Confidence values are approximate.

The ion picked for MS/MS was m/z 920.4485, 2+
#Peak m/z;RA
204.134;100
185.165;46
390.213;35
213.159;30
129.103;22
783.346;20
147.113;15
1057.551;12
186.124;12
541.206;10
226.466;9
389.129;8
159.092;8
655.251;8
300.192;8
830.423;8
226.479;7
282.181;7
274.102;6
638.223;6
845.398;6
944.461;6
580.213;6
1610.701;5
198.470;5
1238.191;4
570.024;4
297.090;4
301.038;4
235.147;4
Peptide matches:
  VLSADDKTNIKNC[+47.9847]WGK 90%
Modified residues: trioxidation on C13
Theoretical neutral mass: 1838.8833 Da
Mass error: -0.4 ppm
Explained intensity: 87%
Cleavages seen: 10 of 15
Precursor neutral mass: 1838.882 Da
Fragment annotation:
mz,ion
129.103,y1-H2O
147.113,y1
159.092,Imm-W
185.165,a2
186.124,y2-H2O
204.134,y2
213.159,b2
274.102,SAD internal
282.181,b3-H2O
300.192,b3
389.129,SADD internal
390.213,y3
541.206,y4
638.223,y5-NH3
655.251,y5
783.346,y6
830.423,b8
944.461,b9
1057.551,b10
1610.701,y14-NH3

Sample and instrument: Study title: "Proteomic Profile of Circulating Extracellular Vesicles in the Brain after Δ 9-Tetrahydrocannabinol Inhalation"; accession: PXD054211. Source organism: Rattus norvegicus. Conditions of this sample: strain: Wistar; material: cerebrospinal fluid extracellular vesicles; extract: size-exclusion EV isolation, RIPA lysis, tryptic digest. Digestion was done with trypsin. Spectrometer: Q Exactive HF-X.